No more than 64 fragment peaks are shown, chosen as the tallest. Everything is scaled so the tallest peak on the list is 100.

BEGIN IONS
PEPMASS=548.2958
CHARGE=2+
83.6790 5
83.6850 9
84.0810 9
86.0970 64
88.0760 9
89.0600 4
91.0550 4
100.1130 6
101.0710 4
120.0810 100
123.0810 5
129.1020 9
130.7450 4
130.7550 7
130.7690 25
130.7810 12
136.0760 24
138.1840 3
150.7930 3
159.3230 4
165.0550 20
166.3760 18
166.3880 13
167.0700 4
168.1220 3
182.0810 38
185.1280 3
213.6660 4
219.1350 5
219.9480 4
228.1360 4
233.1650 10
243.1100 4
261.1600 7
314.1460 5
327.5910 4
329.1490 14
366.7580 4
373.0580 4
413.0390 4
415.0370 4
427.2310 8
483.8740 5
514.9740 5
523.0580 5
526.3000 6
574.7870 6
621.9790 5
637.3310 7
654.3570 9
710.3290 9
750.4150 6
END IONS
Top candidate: IANQVQLFY (confident, 99%)
Elemental formula: C52H78N12O14 | Precursor error: +0.9 ppm | Explained intensity: 56% | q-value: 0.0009 | Protein: ATP synthase mitochondrial F1 complex assembly factor 1 (ATPAF1, Q5TC12) | Residues: 272-280 | Protein's organism: Homo sapiens
Assigned peaks: 182.0810 = y1 | 329.1490 = y2 | 185.1280 = b2 | 427.2310 = b4 | 526.3000 = b5 | 654.3570 = b6 | 637.3310 = b6-17 | 750.4150 = b7-17 | 228.1360 = int(QV) | 233.1650 = int(LF-28) | 243.1100 = int(NQ) | 261.1600 = int(LF) | 314.1460 = int(ANQ) | 86.0970 = immonium L/I | 101.0710 = immonium Q | 120.0810 = immonium F | 136.0760 = immonium Y

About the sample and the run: Sample species: Homo sapiens. Sample conditions: material: leukemic blasts; clinical group: acute myeloid leukemia; extract: MHC class I peptides. Protease treatment was omitted before the peptides were measured. The spectra were recorded on Q Exactive HF.